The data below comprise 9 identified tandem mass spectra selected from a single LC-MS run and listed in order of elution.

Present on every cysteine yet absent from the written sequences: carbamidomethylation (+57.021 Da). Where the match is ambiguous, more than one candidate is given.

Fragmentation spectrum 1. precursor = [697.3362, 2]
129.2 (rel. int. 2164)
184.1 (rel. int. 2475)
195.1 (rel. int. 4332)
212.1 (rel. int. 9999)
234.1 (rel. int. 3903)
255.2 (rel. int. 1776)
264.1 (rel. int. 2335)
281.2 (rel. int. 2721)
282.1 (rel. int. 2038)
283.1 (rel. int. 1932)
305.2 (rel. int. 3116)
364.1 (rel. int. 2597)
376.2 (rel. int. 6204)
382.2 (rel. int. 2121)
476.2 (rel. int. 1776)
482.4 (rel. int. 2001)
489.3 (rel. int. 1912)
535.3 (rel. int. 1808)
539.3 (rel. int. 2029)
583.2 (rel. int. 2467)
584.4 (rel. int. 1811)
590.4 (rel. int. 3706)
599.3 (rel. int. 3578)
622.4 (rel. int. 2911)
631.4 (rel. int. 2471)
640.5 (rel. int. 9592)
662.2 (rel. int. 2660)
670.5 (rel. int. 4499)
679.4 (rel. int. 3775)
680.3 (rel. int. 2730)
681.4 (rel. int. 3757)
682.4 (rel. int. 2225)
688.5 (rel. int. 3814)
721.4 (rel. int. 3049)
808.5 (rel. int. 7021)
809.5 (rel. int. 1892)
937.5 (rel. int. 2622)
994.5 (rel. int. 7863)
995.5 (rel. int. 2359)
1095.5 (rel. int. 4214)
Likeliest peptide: NPSTGESMTIAASK - 99%
Protein: HU family DNA-binding protein (HKX05_16485, A0A7Y7URV5)
Peak annotations:
y1-H2O 129.2
a2 184.1
b2-NH3 195.1
b2 212.1
y2 234.1
b3-H2O 281.2
y3 305.2
y4 376.2
b4-H2O 382.2
y5 489.3
y11-H2O++ 539.3
y6 590.4
y13-H2O++ 631.4
y13++ 640.5
precursor-H2O++ 688.5
y7 721.4
y8 808.5
y8 M+1 809.5
y9 937.5
y10 994.5
y10 M+1 995.5
y11 1095.5

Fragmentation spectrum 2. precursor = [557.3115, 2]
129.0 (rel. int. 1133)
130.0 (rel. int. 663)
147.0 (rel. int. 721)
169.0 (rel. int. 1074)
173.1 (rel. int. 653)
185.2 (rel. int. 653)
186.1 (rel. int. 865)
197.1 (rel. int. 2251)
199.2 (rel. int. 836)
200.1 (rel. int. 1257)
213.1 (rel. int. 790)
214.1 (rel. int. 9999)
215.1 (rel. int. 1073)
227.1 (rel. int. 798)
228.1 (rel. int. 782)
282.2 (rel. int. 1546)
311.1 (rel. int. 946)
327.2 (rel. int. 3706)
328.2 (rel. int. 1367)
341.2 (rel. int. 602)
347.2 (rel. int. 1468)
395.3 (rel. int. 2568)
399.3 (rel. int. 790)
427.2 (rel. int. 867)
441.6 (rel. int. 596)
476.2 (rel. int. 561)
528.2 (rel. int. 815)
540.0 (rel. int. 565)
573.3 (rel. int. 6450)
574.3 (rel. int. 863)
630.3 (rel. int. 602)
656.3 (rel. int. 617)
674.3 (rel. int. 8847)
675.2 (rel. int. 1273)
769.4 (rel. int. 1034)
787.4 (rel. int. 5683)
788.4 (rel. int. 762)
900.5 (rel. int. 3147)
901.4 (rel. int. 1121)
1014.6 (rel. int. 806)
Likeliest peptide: VNLLTPEAEK - 99%
Peak annotations:
y1-H2O 129.0
y1 147.0
a2 186.1
b2-NH3 197.1
b2 214.1
b3 327.2
y3 347.2
y4 476.2
y5 573.3
y5 M+1 574.3
y6-H2O 656.3
y6 674.3
y6 M+1 675.2
y7-H2O 769.4
y7 787.4
y7 M+1 788.4
y8 900.5
y8 M+1 901.4
y9 1014.6

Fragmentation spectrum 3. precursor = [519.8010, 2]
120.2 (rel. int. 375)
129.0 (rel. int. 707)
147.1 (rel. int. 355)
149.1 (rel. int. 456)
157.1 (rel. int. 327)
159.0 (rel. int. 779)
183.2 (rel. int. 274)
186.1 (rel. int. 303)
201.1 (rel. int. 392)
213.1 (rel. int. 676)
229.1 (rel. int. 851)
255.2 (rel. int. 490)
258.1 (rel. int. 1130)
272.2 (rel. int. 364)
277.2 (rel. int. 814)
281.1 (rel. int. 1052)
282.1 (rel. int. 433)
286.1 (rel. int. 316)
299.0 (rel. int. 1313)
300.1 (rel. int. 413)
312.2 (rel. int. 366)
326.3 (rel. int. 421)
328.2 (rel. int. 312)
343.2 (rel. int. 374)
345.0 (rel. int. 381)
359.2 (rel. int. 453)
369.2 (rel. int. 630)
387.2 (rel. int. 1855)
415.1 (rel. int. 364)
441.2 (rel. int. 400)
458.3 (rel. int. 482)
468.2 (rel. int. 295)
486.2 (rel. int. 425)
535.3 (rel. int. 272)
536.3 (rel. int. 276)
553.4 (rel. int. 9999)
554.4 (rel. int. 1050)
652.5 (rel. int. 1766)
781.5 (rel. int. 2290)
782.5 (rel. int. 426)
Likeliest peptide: TGVEVPIAPR - 99%
Peak annotations:
y1-H2O 157.1
b2 159.0
y2-NH3 255.2
b3 258.1
y2 272.2
y5++ 277.2
y3-NH3 326.3
y3 343.2
a4 359.2
b4-H2O 369.2
b4 387.2
a5 458.3
b5-H2O 468.2
b5 486.2
y5-H2O 535.3
y5-NH3 536.3
y5 553.4
y5 M+1 554.4
y6 652.5
y7 781.5
y7 M+1 782.5

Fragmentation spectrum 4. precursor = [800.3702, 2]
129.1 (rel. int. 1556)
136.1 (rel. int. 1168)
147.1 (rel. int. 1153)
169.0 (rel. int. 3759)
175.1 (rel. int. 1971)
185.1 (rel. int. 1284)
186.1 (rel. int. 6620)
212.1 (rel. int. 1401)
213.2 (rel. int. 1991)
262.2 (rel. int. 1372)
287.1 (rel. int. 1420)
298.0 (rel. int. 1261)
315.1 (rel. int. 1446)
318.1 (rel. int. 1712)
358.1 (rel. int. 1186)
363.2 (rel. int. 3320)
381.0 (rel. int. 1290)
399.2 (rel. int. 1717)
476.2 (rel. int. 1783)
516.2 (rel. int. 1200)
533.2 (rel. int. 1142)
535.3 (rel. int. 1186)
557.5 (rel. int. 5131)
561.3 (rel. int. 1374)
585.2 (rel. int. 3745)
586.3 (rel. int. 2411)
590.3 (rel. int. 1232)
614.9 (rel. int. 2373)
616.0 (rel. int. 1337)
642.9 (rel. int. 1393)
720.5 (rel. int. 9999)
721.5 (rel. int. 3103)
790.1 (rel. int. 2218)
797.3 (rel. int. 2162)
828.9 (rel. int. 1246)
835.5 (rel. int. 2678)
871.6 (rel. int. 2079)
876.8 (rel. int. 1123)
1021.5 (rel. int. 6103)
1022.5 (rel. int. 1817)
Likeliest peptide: GQETYGEDPFLTSR - 99%
Peak annotations:
immonium Y 136.1
y1 175.1
b2 186.1
y2 262.2
a3 287.1
b3-NH3 298.0
b3 315.1
y3 363.2
b4-NH3 399.2
y4 476.2
b5-H2O 561.3
y6 720.5
y6 M+1 721.5
y7 835.5
y9 1021.5
y9 M+1 1022.5

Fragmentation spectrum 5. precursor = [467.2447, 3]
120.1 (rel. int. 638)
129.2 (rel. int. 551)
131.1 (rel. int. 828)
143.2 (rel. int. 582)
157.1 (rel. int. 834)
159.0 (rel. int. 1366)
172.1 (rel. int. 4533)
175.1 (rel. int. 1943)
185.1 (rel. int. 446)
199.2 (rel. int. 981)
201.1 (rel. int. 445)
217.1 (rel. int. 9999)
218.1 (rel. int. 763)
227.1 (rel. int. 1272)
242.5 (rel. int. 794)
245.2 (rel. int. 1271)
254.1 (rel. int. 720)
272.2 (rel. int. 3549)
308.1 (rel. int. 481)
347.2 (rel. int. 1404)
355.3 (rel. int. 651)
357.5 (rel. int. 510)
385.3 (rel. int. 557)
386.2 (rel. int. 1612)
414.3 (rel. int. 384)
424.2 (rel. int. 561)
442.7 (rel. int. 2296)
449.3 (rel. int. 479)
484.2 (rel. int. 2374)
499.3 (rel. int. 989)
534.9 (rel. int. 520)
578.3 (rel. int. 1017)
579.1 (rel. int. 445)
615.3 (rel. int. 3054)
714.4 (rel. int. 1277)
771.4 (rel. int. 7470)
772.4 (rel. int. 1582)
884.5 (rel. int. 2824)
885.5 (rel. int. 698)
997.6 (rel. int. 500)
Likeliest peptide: MISALLGVMHGDR - 99%
Peak annotations:
y1-H2O 157.1
y1 175.1
a2 217.1
b2-H2O 227.1
y4++ 242.5
b2 245.2
y2-H2O 272.2
y5++ 308.1
y3 347.2
y7++ or y11+++ 386.2
y8++ 442.7
y4 484.2
y9++ 499.3
y10++ 534.9
y11++ 578.3
y5 615.3
y6 714.4
y7 771.4
y7 M+1 772.4
y8 884.5
y8 M+1 885.5
y9 997.6

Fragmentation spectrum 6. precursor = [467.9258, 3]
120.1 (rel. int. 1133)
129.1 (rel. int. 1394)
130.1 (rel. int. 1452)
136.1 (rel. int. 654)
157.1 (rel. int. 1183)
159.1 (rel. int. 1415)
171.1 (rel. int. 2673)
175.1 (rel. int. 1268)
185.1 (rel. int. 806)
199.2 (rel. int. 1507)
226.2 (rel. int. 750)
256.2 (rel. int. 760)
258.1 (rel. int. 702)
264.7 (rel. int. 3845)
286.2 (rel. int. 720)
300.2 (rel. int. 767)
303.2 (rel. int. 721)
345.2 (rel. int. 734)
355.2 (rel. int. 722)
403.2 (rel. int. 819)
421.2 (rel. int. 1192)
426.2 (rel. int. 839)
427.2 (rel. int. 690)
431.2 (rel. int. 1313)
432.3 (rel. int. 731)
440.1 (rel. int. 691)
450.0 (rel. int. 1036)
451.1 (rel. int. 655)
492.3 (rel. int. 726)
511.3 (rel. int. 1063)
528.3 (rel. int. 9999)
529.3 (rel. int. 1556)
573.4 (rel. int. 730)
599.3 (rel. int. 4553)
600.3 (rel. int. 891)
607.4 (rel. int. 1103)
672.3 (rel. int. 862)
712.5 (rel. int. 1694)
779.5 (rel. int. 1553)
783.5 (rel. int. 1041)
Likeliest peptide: VVFSWAIAPQQR - 99%
Peak annotations:
immonium F 120.1
y1-H2O 157.1
immonium W 159.1
a2 171.1
y1 175.1
b2 199.2
y4++ 264.7
y2-NH3 286.2
y5++ 300.2
y2 303.2
y3 431.2
y4-NH3 511.3
y4 528.3
y4 M+1 529.3
y5 599.3
y5 M+1 600.3
b6-H2O 672.3
y6 712.5
y7 783.5

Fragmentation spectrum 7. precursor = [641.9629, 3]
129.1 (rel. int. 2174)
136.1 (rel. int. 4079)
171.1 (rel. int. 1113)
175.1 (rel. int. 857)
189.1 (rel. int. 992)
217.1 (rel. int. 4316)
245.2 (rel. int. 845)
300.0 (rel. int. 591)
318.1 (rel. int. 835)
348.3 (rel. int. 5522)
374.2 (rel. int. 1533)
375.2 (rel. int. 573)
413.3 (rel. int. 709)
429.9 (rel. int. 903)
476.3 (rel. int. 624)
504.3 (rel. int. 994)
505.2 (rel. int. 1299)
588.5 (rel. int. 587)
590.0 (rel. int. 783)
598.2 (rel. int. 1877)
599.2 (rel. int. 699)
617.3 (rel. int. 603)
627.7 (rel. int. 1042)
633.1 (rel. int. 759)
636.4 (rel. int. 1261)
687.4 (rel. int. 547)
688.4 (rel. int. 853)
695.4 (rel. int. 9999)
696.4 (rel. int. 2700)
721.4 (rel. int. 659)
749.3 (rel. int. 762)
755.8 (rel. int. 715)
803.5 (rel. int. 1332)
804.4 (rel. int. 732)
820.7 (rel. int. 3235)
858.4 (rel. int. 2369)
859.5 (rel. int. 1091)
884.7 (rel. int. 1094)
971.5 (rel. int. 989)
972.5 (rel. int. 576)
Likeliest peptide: TDTPFEMMLYPGQTHR - 99%
Peak annotations:
immonium Y 136.1
y1 175.1
a2 189.1
b2 217.1
b3 318.1
y6++ 348.3
y3 413.3
y7++ 429.9
y12+++ 504.3
y10++ 617.3
precursor-H2O+++ 636.4
y6 695.4
y6 M+1 696.4
y7 858.4
y7 M+1 859.5
y8 971.5
y8 M+1 972.5

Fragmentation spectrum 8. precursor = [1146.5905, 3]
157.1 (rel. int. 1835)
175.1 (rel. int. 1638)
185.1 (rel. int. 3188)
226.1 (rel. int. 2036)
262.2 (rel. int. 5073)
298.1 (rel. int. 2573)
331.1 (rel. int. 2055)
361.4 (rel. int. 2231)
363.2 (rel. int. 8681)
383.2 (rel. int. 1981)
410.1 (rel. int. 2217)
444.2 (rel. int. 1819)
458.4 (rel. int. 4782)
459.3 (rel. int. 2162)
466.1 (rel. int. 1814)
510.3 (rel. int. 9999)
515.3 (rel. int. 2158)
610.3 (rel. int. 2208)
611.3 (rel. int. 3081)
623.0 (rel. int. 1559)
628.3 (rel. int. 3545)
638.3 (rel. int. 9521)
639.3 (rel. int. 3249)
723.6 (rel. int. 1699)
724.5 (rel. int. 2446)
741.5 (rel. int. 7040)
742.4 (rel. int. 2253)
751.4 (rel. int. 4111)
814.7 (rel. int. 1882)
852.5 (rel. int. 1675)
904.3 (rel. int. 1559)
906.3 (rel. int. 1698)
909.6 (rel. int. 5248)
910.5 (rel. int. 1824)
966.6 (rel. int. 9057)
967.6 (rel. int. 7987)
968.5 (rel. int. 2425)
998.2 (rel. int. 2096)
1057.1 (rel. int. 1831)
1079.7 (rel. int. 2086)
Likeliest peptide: AIISENIGSTSVAQGAGALGTASTSNLGGTIQFTSR - 90%
Protein: TonB-dependent receptor (N4G62_11875, A0ABU5LS01)
Peak annotations:
a2 or y1-H2O 157.1
y1 175.1
b2 185.1
y2 262.2
b3 298.1
y3 363.2
y4 510.3
b6-H2O 610.3
b6-NH3 611.3
b6 628.3
y5 638.3
y5 M+1 639.3
b7-NH3 724.5
b7 741.5
b7 M+1 742.4
y6 751.4
b18++ 814.7
y7 852.5
y18++ 906.3
y8 909.6
y8 M+1 910.5
y9 966.6
y10 or b24++ 1079.7

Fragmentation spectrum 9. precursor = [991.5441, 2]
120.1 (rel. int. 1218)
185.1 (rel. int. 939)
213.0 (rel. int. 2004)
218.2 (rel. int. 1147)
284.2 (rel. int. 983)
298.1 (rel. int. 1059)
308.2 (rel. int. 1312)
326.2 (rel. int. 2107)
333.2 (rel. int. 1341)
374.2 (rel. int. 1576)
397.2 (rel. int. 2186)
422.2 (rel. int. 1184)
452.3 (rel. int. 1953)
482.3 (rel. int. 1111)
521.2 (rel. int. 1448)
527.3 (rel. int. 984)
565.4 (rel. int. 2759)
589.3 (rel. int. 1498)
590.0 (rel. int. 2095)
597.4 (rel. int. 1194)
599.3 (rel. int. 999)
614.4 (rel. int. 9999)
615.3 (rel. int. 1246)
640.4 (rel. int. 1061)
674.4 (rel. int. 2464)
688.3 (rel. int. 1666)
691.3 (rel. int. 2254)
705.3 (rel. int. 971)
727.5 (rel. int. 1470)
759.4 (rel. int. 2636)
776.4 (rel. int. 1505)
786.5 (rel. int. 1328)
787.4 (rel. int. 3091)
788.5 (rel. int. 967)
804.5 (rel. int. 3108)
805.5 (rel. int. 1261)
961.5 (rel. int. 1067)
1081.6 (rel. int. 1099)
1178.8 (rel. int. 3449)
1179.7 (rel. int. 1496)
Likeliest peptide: IGLFCNVPPSAVIPALDAK - 99%
Protein: CTP synthase (pyrG, A0ABU5LPQ6)
Peak annotations:
immonium F 120.1
y2 218.2
b3 284.2
y3 333.2
y12++ 590.0
y6-NH3 597.4
y6 614.4
y6 M+1 615.3
b6-NH3 688.3
b6 705.3
y7 727.5
a7 or y15++ 776.4
b7-H2O 786.5
b7-NH3 787.4
b7-NH3 M+1 788.5
b7 804.5
b7 M+1 805.5
y11 1081.6
y12 1178.8
y12 M+1 1179.7

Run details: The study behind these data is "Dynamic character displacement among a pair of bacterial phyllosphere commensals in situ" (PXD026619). Species in the dataset: Rhizobium sp. Leaf68 and Sphingomonas sp. Leaf257. The protease here was trypsin. For these measurements the instrument was Orbitrap Fusion and fragmentation was done by HCD. Fragment tolerance: 0.5 m/z.